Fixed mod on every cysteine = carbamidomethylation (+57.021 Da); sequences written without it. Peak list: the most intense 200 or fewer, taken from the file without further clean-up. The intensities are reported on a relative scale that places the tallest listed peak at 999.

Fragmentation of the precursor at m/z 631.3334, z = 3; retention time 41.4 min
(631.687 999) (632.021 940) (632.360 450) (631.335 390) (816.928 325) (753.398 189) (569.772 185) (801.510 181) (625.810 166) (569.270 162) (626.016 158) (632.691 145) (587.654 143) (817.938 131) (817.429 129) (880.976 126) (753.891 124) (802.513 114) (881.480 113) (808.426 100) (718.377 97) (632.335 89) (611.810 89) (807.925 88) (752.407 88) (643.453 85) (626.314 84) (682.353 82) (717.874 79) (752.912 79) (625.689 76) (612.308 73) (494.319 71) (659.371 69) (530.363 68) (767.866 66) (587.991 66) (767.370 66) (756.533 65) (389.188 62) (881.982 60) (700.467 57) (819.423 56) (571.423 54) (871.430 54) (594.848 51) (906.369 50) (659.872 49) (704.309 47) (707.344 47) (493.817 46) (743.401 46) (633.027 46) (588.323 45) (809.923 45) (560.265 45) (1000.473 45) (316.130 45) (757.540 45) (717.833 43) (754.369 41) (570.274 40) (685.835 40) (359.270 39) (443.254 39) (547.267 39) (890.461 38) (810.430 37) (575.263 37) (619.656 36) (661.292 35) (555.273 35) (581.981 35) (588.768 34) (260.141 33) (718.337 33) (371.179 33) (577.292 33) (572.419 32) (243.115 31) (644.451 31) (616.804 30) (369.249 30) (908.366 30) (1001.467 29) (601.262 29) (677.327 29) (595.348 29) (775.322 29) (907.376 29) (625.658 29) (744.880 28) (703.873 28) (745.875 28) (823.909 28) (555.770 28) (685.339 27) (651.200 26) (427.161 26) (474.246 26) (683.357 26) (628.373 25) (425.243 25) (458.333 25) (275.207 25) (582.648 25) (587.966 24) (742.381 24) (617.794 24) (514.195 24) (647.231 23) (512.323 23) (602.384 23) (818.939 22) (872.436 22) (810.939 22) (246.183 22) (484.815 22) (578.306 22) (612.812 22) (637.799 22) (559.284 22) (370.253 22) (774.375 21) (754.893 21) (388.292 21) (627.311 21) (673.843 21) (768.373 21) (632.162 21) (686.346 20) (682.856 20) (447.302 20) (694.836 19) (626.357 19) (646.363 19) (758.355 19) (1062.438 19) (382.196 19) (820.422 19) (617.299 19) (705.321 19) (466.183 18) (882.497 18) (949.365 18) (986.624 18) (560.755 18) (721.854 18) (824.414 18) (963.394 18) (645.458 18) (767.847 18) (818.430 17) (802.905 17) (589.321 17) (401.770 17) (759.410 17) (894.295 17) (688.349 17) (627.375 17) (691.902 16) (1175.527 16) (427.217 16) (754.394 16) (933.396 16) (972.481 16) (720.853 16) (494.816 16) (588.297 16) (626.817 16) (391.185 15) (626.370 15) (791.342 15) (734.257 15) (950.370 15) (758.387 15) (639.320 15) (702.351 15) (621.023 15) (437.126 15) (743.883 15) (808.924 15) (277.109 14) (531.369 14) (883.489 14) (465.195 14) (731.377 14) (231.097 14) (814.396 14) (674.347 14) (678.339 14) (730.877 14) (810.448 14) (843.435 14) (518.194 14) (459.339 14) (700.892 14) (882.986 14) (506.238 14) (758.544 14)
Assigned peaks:
y2	246.183
y3	359.270
y4	458.333
y5	571.423
y6	700.467
y7	801.510
y9	986.624
y9++	493.817
y11++	594.848
y12++	659.371
y13++	752.407
y14++	816.928
y15++	880.976
y15+++	587.654
b2	260.141
b3	389.188
b4	575.263
b5	704.309
b6	791.342
b7	906.369
b8	963.394
b11++	661.292
b12++	717.833
b13++	767.370
b14++	823.909
y9-H2O++	484.815
y13-H2O++	743.401
y14-H2O++	807.925
y14-NH3++	808.426
b2-NH3	243.115
b3-H2O	371.179
b13-H2O++	758.355
a4	547.267
precursor-NH3+++	625.658
precursor+++	631.335
TELV internal	443.254
y4 iso1	459.339
y15+++ iso1	587.991
y15+++ iso2	588.323
y11++ iso1	595.348
y12++ iso1	659.872
b12++ iso1	718.337
y13++ iso1	752.912
b13++ iso1	767.866
b13++ iso2	768.373
y7 iso1	802.513
y14-NH3++ iso1	808.924
y14++ iso1	817.429
y14++ iso2	817.938
b14++ iso1	824.414
y15++ iso1	881.480
y15++ iso2	881.982
b7 iso1	907.376
Best candidate: MKEWESDGKTELVIVK, probability 99%
Modifications: none
Calculated monoisotopic mass: 1890.9761 Da
Bond coverage: 14 of 15
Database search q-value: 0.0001
Measured neutral mass: 1890.978 Da
Residues whose order the peaks leave open: V15-K16

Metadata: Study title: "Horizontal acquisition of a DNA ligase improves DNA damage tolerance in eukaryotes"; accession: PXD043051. Taxon: Adineta vaga. The sample: material: whole animal soluble protein extract. Proteins were proteolysed with trypsin. MS instrument: timsTOF Pro.